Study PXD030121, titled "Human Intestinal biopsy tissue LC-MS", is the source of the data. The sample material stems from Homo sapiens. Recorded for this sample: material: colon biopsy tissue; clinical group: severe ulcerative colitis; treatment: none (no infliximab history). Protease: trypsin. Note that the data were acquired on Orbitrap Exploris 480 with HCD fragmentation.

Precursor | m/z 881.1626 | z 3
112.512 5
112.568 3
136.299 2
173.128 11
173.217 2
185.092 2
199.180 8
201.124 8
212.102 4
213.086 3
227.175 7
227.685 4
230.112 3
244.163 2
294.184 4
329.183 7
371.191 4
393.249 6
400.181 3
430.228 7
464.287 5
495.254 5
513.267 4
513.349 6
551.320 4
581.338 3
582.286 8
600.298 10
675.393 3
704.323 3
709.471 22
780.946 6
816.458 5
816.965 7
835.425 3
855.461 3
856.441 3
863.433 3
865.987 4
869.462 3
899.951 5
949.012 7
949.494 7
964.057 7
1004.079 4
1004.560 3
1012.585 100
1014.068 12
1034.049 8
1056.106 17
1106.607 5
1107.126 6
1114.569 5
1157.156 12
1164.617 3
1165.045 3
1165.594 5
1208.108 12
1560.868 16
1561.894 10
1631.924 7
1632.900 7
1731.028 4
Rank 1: SLQTTSPPVVAPGNENGLAVPVPLRK
How sure: 0.90
Modifications: none
Monoisotopic mass: 2640.4599 Da
Cleavages seen: 11 of 25
Protein match: Serine/threonine-protein kinase 10 (STK10, O94804)
Location: 387-412
Taxon: Homo sapiens
Observed mass: 2640.466 Da
Explained peaks:
m/z 1012.585: y(20)++
m/z 709.471: y(6)
m/z 1056.106: y(21)++
m/z 1560.868: y(15)
m/z 1157.156: y(23)++
m/z 173.128: a(2)
m/z 600.298: b(6)-H2O
m/z 201.124: b(2)
m/z 329.183: b(3)
m/z 1631.924: y(16)
m/z 964.057: y(19)++
m/z 430.228: b(4)
m/z 816.965: y(16)++ isotope
m/z 780.946: y(15)++
m/z 513.349: y(4)
m/z 393.249: int(PPVV)
m/z 816.458: y(16)++
m/z 1106.607: y(22)++
m/z 464.287: int(PPVVA)
m/z 513.267: b(5)-H2O
m/z 865.987: y(17)++
m/z 212.102: int(QT-H2O)
m/z 1004.079: y(20)-NH3++
m/z 230.112: int(QT)
m/z 185.092: int(SP)